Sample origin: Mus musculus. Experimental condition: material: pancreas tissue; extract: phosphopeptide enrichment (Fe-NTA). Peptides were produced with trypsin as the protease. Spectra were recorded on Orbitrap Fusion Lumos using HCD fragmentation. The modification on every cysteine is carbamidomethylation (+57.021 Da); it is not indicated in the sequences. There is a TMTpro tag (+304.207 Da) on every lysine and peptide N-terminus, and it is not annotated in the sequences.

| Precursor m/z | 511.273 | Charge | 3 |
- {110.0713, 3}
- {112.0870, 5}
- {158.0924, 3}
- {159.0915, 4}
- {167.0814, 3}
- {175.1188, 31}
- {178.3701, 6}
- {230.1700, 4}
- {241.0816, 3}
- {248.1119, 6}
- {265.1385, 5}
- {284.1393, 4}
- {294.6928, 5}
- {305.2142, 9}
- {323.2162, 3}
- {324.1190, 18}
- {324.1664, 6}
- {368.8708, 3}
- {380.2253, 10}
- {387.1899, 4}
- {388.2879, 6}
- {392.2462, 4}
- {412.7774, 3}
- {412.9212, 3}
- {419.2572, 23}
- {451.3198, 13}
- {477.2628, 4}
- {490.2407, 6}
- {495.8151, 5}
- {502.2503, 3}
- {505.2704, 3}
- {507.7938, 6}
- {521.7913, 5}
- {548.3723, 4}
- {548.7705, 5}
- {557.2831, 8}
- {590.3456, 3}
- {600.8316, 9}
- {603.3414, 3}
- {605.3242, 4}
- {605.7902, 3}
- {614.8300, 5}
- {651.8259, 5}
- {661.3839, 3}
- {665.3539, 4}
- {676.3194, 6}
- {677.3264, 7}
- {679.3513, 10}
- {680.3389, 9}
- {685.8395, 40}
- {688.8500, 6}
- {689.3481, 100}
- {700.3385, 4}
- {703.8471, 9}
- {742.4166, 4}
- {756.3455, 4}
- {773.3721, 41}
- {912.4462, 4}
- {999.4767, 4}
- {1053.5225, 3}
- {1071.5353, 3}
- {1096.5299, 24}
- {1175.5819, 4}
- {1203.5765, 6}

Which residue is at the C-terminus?
Arginine, R.

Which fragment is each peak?
175.1188 is y1; 490.2407 is y3; 676.3194 is y4; 773.3721 is y5; 387.1899 is y5(2+); 557.2831 is y8(2+); 419.2572 is b1; 603.3414 is b3; 380.2253 is b4(2+); 521.7913 is b6(2+); 614.8300 is b7(2+); 679.3513 is b8(2+); 158.0924 is y1-NH3; 756.3455 is y5-NH3; 912.4462 is y6-NH3; 999.4767 is y7-NH3; 1096.5299 is y8-NH3; 548.7705 is y8-NH3(2+); 742.4166 is b4-NH3; 505.2704 is parent-H2O(3+); 112.0870 is imm(R-NH3); 159.0915 is imm(W); 305.2142 is cleaved tag

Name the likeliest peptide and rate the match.
#1 NPSRPWWER [0.99]

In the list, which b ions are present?
b1, b3, b4, b6, b7 and b8.